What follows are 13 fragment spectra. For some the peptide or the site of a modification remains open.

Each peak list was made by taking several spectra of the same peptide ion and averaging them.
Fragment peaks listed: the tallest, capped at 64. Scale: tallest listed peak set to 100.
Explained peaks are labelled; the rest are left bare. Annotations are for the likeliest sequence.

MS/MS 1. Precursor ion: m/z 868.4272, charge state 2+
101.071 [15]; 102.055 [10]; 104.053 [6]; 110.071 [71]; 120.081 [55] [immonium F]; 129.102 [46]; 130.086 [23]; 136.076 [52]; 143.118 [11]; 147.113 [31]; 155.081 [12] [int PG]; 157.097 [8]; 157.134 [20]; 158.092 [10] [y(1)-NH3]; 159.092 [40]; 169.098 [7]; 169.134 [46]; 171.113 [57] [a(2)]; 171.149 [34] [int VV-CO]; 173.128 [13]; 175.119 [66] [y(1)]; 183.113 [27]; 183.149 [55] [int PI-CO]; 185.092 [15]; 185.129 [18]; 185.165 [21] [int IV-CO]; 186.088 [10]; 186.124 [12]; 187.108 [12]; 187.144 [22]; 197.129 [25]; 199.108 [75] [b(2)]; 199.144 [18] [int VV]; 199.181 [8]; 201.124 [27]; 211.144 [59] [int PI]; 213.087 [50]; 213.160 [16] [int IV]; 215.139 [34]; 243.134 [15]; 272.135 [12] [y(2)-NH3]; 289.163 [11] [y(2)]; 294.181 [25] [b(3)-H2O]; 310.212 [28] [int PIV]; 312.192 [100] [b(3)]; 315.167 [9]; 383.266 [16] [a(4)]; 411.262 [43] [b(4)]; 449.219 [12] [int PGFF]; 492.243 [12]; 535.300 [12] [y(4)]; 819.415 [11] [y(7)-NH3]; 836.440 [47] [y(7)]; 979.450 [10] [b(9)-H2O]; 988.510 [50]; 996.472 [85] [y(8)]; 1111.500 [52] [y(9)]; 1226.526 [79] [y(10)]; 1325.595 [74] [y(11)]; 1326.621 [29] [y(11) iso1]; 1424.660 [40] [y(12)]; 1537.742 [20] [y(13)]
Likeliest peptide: TPIVVN[Deamidated]DC[Carbamidomethyl]PGFFVNR
How sure: 0.99
PTMs: deamidation on N6 and carbamidomethylation on C8
Taxon: Escherichia coli
Order taken from the database: T1-P2, P9-F11, F12-V13

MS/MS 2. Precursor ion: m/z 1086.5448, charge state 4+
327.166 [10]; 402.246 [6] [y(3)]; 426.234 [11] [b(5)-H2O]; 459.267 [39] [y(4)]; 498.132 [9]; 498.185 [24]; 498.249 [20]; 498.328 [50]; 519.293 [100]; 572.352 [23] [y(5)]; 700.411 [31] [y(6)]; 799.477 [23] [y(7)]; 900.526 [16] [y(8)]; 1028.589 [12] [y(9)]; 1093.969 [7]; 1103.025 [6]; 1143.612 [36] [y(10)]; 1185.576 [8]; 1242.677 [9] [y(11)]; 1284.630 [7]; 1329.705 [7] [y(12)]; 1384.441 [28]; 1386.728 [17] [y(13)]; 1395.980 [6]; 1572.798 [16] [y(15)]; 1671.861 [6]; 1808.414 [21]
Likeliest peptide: STAALAAATTVN[Deamidated]GGTVHFKGEVVN[Deamidated]AAC[Carbamidomethyl]AVDAGSVDQTVQLGQVR
How sure: 0.90
PTMs: deamidation on N12, deamidation on N24 and carbamidomethylation on C27
Taxon: Escherichia coli
Order taken from the database: S1-V29, D30-A31, Q42-R44

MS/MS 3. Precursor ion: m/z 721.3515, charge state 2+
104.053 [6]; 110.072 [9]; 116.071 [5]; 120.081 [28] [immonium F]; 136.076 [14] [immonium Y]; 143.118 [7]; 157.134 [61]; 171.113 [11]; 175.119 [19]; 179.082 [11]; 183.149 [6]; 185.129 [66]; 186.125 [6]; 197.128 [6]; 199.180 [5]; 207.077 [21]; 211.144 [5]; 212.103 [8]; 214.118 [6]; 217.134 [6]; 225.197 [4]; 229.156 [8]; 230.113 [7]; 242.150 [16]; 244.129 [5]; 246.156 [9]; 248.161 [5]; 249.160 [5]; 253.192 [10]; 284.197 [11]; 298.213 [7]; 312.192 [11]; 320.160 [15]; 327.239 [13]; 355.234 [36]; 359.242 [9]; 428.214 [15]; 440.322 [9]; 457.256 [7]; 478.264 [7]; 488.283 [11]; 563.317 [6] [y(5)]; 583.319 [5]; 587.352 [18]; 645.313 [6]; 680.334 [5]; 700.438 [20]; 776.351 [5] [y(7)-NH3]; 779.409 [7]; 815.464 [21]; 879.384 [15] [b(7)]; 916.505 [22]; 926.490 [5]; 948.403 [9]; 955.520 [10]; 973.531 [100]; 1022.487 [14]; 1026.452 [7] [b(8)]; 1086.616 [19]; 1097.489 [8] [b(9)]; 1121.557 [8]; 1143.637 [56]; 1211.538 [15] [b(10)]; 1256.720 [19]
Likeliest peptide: TRDLYDDFANVL
How sure: 0.90
PTMs: none
Taxon: Escherichia coli
Order taken from the database: T1-D7, V11-L12

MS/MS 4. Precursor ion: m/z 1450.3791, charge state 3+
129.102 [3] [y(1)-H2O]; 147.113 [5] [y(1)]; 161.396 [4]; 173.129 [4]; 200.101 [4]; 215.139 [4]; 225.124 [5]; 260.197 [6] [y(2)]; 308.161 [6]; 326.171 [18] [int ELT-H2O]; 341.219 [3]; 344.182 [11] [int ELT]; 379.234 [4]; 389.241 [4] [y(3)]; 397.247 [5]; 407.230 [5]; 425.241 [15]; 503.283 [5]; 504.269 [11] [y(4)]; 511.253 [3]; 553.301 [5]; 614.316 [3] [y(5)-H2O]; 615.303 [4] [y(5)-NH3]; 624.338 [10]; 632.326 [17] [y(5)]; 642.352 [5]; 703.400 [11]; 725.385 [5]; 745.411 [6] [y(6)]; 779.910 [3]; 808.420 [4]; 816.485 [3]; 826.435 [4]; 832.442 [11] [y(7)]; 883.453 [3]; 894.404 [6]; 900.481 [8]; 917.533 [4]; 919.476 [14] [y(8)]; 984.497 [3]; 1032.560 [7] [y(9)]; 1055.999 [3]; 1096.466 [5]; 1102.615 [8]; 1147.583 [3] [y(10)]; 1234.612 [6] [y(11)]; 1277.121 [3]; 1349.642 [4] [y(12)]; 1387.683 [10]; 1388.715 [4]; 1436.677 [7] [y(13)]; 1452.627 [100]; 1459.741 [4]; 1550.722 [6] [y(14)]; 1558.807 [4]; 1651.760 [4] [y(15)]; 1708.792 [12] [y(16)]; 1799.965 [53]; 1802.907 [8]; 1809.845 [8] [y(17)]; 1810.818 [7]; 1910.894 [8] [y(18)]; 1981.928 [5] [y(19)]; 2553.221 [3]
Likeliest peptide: TEGALSEINN[Deamidated]NLQR[Deamidated]VRELTVQATTGTNSDSDLSSIQDEIK
How sure: 0.10
Runners-up: TEGALSEIN[Deamidated]NNLQR[Deamidated]VRELTVQATTGTNSDSDLSSIQDEIK (confidence 0.10); TEGALSEINNN[Deamidated]LQR[Deamidated]VRELTVQATTGTNSDSDLSSIQDEIK (confidence 0.10); TEGALSEIN[Deamidated]N[Deamidated]NLQRVRELTVQATTGTNSDSDLSSIQDEIK (confidence 0.10)
The fragments leave the site open.

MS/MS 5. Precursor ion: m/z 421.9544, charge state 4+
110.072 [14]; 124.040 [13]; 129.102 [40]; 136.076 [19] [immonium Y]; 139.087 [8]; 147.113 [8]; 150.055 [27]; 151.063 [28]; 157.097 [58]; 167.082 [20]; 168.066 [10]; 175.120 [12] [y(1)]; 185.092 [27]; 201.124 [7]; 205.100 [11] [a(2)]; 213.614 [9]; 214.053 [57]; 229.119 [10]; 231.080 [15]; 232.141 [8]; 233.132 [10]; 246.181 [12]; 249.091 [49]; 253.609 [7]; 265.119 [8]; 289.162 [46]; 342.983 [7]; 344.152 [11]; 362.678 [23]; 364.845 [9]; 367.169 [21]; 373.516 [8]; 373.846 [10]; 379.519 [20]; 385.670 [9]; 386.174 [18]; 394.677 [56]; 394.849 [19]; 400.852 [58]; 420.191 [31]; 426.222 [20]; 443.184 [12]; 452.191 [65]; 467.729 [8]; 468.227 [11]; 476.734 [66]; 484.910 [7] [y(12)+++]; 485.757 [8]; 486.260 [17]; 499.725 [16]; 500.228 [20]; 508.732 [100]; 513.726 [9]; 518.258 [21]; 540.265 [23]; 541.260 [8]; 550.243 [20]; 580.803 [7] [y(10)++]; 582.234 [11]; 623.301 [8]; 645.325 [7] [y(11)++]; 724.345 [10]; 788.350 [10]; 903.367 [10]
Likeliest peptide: TMYEQEKGEKGQTR
How sure: 0.90
PTMs: none
Taxon: Escherichia coli
Order taken from the database: T1-M2, Q5-T13

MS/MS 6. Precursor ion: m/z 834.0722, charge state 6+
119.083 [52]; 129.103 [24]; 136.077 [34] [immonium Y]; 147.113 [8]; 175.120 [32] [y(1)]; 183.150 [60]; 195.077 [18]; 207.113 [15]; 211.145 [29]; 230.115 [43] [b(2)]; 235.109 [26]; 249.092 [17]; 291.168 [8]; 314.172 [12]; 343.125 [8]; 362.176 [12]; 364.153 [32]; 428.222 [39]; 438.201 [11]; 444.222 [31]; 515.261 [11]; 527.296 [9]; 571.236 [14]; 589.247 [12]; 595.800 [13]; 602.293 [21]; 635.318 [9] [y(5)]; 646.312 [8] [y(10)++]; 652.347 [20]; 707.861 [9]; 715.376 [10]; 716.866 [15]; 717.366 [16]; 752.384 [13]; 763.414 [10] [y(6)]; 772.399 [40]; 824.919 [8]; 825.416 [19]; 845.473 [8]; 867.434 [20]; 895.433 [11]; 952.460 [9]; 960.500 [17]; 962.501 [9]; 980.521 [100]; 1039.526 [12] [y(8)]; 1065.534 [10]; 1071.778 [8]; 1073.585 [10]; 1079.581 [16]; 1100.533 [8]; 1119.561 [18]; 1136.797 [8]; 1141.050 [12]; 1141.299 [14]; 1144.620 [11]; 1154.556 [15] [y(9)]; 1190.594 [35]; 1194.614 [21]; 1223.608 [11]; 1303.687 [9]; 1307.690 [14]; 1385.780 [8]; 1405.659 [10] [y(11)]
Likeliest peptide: TQPLYDTQVSVSHTTRQPRPGEVHGEHYFFVNHDEFKEMISR
How sure: 0.60

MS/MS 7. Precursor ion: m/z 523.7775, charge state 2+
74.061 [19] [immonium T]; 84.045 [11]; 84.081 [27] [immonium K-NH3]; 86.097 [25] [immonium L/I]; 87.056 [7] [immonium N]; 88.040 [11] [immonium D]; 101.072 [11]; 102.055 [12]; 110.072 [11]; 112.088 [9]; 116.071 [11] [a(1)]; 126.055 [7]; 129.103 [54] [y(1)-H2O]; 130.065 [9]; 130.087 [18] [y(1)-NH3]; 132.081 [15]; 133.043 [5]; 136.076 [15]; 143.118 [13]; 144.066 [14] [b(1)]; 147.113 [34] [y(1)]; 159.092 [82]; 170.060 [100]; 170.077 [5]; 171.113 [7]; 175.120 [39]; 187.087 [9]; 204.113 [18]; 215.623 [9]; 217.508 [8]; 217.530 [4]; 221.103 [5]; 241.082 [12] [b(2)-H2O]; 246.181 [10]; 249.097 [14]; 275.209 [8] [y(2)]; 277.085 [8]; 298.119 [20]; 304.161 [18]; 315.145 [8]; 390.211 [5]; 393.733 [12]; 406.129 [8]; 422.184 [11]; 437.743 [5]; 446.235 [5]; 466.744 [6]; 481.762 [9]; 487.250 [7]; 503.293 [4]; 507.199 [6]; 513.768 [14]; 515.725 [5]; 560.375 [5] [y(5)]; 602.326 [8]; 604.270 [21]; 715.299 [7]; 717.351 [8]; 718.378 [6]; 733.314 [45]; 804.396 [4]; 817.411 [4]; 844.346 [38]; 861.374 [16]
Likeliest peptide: [Acetyl]-TDNNTALKK
How sure: 0.90
PTMs: acetylation on the N-terminus
Taxon: Escherichia coli
Order taken from the database: D2-N4, T5-L7

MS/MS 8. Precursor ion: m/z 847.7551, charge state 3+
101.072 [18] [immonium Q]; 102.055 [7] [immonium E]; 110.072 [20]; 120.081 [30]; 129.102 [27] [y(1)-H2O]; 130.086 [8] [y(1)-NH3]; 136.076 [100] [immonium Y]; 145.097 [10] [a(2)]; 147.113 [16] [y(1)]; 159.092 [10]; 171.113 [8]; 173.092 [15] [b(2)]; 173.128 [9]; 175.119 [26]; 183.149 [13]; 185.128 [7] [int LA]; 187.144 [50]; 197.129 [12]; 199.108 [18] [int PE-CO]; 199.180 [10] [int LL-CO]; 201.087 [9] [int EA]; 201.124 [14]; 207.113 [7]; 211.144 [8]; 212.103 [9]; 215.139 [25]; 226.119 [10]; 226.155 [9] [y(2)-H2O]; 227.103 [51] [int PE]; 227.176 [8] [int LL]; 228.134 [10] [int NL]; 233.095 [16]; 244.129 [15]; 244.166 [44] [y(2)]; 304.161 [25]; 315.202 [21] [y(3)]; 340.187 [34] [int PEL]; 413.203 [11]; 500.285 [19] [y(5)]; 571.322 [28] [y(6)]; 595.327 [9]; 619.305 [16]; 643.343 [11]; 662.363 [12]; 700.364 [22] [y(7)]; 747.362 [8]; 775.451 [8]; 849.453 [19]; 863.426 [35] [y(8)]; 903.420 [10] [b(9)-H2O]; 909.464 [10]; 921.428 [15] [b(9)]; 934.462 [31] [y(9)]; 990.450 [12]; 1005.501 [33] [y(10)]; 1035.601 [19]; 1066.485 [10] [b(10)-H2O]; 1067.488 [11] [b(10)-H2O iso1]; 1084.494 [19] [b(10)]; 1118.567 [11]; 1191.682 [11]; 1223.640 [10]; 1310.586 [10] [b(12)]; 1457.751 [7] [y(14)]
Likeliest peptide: TADGSYVNLYPELLAAYEAGQAPK
How sure: 0.99
PTMs: none
Taxon: Escherichia coli
Order taken from the database: T1-A2, D3-L9, P11-E12, G20-Q21

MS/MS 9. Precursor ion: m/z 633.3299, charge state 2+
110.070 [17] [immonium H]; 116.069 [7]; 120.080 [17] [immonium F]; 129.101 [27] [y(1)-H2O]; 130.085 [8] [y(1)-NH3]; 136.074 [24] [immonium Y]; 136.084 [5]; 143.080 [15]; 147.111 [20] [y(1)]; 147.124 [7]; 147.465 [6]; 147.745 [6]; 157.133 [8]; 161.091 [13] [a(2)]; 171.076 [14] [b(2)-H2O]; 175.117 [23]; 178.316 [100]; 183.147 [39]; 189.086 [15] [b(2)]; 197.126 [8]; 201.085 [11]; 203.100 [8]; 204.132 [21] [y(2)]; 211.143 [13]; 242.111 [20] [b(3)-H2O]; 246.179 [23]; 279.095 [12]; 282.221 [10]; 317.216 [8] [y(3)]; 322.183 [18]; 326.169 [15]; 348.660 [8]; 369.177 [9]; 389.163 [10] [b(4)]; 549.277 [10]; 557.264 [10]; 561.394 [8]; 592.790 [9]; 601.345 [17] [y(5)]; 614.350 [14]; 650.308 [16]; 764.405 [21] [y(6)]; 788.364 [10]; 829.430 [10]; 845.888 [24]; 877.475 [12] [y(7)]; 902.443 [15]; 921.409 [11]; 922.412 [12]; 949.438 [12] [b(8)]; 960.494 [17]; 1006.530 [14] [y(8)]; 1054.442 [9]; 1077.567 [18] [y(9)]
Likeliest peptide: STAELYHFIGK
How sure: 0.99
PTMs: none
Taxon: Escherichia coli
Order taken from the database: S1-T2, H7-F8

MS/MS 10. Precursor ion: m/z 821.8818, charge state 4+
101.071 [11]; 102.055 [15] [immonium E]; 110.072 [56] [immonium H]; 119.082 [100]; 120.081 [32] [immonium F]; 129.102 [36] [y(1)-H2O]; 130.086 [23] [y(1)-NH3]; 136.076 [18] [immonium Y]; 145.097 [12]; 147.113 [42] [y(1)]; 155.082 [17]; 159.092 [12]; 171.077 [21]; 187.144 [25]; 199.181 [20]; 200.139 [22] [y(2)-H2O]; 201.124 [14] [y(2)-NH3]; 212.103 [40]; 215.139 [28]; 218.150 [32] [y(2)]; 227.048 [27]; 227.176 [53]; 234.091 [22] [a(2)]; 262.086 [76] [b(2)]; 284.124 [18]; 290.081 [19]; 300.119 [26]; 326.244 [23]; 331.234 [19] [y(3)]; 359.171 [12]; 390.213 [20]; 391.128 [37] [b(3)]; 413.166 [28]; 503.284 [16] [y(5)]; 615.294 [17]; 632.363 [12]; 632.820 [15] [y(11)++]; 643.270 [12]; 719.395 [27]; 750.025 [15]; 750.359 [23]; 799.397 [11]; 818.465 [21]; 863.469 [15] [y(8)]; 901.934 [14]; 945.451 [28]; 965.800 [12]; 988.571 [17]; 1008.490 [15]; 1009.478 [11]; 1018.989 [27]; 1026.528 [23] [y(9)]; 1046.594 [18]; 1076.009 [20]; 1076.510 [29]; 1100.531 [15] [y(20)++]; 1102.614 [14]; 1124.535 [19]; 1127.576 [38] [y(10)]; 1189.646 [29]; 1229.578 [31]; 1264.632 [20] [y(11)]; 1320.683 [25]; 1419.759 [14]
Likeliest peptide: TC[Carbamidomethyl]EIDLESHGEFETTSALHTYFNVGDIAK
How sure: 0.90
PTMs: carbamidomethylation on C2
Taxon: Escherichia coli
Order taken from the database: T1-C2, I4-H9, G10-L18, F22-V24, G25-D26

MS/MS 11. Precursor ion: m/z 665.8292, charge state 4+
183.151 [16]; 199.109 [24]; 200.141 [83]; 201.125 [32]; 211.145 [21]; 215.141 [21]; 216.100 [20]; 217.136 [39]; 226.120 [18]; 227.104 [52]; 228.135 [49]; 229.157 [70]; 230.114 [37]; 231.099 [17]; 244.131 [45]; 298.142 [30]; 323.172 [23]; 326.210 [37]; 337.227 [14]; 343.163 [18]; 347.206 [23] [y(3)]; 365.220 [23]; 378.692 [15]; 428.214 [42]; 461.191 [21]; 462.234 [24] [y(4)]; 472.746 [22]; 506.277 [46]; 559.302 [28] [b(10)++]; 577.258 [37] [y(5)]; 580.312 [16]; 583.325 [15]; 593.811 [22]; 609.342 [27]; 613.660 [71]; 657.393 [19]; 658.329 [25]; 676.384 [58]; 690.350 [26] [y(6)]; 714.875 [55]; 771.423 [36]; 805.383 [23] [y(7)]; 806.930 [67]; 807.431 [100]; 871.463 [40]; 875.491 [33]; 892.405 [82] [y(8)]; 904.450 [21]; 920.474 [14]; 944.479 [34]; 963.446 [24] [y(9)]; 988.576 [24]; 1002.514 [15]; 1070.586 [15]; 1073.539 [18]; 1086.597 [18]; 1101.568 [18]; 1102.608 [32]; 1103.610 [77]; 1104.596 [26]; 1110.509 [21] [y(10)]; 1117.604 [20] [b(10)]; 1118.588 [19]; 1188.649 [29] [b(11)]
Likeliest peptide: TALAQYRELAAFSQFASDLDDATR
How sure: 0.90
PTMs: none
Taxon: Escherichia coli
Order taken from the database: T1-A10, F12-Q14, A22-R24

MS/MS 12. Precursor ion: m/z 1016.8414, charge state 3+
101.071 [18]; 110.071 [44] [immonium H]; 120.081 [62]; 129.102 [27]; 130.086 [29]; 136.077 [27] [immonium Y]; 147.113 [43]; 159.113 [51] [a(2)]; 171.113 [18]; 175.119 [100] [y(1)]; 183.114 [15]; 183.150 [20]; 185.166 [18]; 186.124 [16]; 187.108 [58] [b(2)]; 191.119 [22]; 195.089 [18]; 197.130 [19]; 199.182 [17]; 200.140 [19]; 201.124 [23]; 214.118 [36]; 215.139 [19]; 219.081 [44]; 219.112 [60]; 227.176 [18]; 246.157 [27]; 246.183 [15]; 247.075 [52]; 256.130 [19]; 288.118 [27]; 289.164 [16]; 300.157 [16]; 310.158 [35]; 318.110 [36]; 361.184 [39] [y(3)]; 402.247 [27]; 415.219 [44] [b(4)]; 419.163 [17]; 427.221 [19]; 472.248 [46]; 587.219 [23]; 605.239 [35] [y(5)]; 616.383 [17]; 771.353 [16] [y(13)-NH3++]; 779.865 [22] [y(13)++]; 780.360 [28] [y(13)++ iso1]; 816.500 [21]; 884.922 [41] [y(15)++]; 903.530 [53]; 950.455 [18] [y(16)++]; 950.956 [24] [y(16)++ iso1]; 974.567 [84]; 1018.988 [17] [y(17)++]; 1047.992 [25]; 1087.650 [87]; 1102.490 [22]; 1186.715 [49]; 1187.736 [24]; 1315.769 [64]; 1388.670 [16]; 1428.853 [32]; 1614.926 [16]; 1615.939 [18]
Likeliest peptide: SVLDILNSIGHMPLPPYIDRPDEDADR
How sure: 0.90
PTMs: none
Taxon: Escherichia coli
Order taken from the database: S1-V2, L3-D4, I5-G10, P13-L14, P15-D22, E23-D24, A25-D26

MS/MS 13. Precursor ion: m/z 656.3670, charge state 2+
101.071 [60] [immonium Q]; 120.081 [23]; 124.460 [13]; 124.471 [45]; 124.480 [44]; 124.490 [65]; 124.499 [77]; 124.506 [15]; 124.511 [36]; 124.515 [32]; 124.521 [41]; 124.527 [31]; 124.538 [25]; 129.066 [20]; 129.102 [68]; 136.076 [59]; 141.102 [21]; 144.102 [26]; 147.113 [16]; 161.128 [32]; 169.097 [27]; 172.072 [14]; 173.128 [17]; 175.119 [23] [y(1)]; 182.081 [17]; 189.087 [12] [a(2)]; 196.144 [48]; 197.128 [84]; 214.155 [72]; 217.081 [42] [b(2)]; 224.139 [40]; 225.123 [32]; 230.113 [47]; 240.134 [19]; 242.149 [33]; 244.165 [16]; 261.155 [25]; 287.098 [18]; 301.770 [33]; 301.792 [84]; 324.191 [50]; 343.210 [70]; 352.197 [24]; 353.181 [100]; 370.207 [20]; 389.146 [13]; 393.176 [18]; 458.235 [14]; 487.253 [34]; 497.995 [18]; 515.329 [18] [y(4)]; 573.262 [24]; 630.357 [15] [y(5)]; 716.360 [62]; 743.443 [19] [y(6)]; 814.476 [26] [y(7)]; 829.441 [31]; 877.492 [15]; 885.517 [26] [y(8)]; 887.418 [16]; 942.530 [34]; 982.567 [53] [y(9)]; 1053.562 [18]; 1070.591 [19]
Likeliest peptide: TDLPAALDVIQR
How sure: 0.90
PTMs: none
Taxon: Escherichia coli
Order taken from the database: T1-D2, V9-Q11

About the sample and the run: Taxonomy: Escherichia coli. Ion dissociation was performed by HCD.